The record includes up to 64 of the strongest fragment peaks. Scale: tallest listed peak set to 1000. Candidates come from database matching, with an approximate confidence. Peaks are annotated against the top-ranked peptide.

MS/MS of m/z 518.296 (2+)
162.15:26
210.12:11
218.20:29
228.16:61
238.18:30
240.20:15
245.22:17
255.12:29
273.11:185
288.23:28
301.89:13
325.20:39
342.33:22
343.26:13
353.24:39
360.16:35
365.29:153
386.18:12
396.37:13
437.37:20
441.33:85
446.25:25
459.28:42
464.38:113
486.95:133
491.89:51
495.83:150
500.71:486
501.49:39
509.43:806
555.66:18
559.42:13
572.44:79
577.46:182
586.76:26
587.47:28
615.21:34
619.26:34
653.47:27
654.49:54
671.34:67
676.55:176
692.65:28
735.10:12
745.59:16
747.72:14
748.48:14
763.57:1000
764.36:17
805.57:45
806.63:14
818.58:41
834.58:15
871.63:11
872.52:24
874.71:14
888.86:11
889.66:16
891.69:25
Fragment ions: 218.20 = y2; 255.12 = b2-H2O; 273.11 = b2; 342.33 = b3-H2O; 360.16 = b3; 365.29 = y3; 441.33 = b4-H2O; 459.28 = b4; 464.38 = y4; 509.43 = precursor-H2O(2+); 572.44 = b5; 577.46 = y5; 653.47 = b6-H2O; 654.49 = b6-NH3; 671.34 = b6; 676.55 = y6; 763.57 = y7; 818.58 = b7; 872.52 = b8-NH3; 891.69 = y8
Sequence: (+57.02)-SQSVLVFAK
Probability: 75%

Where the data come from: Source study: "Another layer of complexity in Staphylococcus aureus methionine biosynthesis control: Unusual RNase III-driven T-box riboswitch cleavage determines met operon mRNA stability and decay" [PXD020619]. Sample source (organism): Staphylococcus aureus subsp. aureus str. Newman. Experimental condition: strain: Newman; material: cells; medium: chemically defined medium without methionine; treatment: methionine addition after methionine deprivation; dose: 10 mM methionine. Digest: trypsin. Fragment masses are of low resolution, good to about 0.5 m/z.